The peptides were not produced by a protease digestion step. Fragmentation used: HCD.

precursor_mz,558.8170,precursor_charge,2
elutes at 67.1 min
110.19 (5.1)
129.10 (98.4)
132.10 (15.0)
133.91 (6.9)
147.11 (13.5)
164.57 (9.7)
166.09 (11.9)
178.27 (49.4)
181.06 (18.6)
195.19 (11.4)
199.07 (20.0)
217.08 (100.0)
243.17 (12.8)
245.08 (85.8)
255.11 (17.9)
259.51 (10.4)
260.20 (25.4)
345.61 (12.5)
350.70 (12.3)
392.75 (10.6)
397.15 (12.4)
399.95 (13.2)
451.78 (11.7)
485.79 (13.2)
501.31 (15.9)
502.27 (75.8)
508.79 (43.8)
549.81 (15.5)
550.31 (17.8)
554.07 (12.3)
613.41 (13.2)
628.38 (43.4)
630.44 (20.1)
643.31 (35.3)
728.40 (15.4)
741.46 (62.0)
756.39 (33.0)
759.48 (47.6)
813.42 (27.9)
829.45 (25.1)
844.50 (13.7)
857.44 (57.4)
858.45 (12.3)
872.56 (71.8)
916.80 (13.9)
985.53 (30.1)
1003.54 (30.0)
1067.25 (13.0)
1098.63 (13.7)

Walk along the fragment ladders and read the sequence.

The precursor's neutral mass is 1115.619 Da, given m/z 558.8170 and charge 2+.

The y ladder begins at 19.018 (water plus a proton) and is read from the C-terminus:
y1 132.10: +113.08 = L/I
y2 260.20: +128.10 = K
y(n) 630.44: +370.24 = an unresolved gap
y(n) 759.48: +129.04 = E
y(n) 872.56: +113.08 = L/I
Between the last y ion and the whole peptide (MH+): 244.07 = a gap consistent with D + E

In the b series, reading runs from the N-terminus and begins at a proton (1.007):
b2 245.08: +244.07 = a gap consistent with D + E, or M(+15.99) + P
b(n) 643.31: +398.23 = an unresolved gap
b(n) 756.39: +113.08 = L/I
b(n) 857.44: +101.05 = T
b(n) 985.53: +128.09 = K
Remainder from the last b ion to MH+ minus water: 113.09 = L/I

The complement of y 630.44 lies 156.12 from b 643.31: R

That gives [244.07]LERLTKL; these steps do not settle the rest. Mass does not tell L from I, so L stands for either.

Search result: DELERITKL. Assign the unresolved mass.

The gap of 244.07 is DE, calculated 244.070.
Total: 1115.619 Da calculated, 1115.619 Da from the precursor.

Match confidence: 0.99
Fragment assignments: y1 at 132.10, y2 at 260.20, y5 at 630.44, y6 at 759.48, y7 at 872.56, y8^2 at 501.31, b2 at 245.08, b5 at 643.31, b6 at 756.39, b7 at 857.44, b8 at 985.53, y2-17 at 243.17, y5-17 at 613.41, y6-18 at 741.46, a2 at 217.08, a6 at 728.40, precursor-18^2 at 549.81, precursor-17^2 at 550.31